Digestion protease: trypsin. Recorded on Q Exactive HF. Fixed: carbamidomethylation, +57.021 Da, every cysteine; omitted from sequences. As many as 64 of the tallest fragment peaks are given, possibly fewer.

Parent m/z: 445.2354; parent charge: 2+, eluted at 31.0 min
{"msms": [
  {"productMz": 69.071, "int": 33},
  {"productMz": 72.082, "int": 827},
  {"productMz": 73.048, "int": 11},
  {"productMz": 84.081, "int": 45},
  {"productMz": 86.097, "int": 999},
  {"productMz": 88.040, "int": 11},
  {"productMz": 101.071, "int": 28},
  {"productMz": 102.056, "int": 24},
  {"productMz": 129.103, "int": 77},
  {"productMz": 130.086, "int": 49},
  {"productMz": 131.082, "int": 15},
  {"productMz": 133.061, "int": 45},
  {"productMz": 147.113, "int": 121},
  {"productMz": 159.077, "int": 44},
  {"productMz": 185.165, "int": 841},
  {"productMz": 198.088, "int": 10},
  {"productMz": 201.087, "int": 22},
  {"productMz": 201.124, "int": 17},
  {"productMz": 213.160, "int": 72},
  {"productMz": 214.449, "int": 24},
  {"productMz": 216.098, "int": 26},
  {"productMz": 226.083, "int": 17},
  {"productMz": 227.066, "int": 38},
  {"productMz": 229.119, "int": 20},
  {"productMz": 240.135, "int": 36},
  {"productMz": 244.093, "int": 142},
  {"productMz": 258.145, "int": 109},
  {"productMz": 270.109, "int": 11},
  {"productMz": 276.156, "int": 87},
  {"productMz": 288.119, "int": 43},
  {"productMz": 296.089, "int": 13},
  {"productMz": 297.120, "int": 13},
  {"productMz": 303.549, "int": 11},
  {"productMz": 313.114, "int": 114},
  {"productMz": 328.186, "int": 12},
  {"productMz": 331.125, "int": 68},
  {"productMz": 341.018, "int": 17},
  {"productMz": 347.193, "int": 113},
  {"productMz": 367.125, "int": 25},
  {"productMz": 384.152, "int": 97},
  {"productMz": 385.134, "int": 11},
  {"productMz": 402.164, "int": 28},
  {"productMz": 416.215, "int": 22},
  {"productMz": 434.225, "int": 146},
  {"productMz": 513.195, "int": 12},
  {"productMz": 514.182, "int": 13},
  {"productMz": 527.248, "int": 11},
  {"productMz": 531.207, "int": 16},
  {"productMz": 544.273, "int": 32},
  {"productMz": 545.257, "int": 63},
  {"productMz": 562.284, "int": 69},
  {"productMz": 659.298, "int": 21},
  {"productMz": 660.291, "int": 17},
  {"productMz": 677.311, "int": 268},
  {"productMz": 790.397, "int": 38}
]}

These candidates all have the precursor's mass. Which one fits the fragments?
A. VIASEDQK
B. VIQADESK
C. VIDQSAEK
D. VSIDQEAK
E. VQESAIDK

Answer: C

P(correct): 0.99
Peak annotations: 72.082 (imm(V)); 84.081 (imm(K-NH3)); 86.097 (imm(L/I)); 88.040 (imm(D)); 101.071 (imm(Q)); 102.056 (imm(E)); 129.103 (y1-H2O+); 130.086 (y1-NH3+); 131.082 (internal SA-CO); 147.113 (y1+); 159.077 (internal SA); 185.165 (a2+); 198.088 (internal QS-H2O); 201.087 (internal AE); 201.124 (internal ID-CO); 213.160 (b2+); 216.098 (internal QS); 229.119 (internal ID); 244.093 (internal DQ); 258.145 (y2-H2O+); 270.109 (internal SAE-H2O); 276.156 (y2+); 288.119 (internal SAE); 313.114 (internal DQS-H2O); 328.186 (b3+); 331.125 (internal DQS); 347.193 (y3+); 402.164 (internal DQSA); 416.215 (y4-H2O+); 434.225 (y4+); 544.273 (y5-H2O+); 545.257 (y5-NH3+); 562.284 (y5+); 659.298 (y6-H2O+); 660.291 (y6-NH3+); 677.311 (y6+); 790.397 (y7+)